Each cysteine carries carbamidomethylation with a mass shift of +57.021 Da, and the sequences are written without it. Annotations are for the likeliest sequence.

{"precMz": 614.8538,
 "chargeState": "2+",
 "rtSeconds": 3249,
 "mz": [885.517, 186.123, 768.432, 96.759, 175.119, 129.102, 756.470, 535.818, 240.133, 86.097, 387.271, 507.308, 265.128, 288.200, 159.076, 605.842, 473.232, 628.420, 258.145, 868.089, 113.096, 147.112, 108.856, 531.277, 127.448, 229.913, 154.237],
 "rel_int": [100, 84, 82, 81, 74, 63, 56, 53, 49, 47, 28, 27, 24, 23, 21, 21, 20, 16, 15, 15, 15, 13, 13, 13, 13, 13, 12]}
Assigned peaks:
* 86.10 = imm L/I
* 159.08 = b2
* 175.12 = y1
* 186.12 = internal GK
* 240.13 = internal KE-H2O
* 258.15 = internal KE
* 288.20 = y2
* 387.27 = y3
* 473.23 = b5
* 507.31 = y8(2+)
* 535.82 = y9(2+)
* 605.84 = prec-H2O(2+)
* 628.42 = y5
* 756.47 = y6
* 885.52 = y7
Possible identities:
1. GTGKEQQIVIR (near certain)
Modifications: none | Molecular formula: C52H93N17O17 | Calculated mass: 1227.6935 Da | Explained intensity: 64% | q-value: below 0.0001 | Order not shown by the fragments: G1-T2, Q7-I8

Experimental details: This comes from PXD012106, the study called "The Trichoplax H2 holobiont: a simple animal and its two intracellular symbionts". Sample: Trichoplax sp. H2. Recorded for this sample: material: whole animals. The peptides result from digestion with trypsin. MS instrument: Q Exactive | fragmentation: HCD.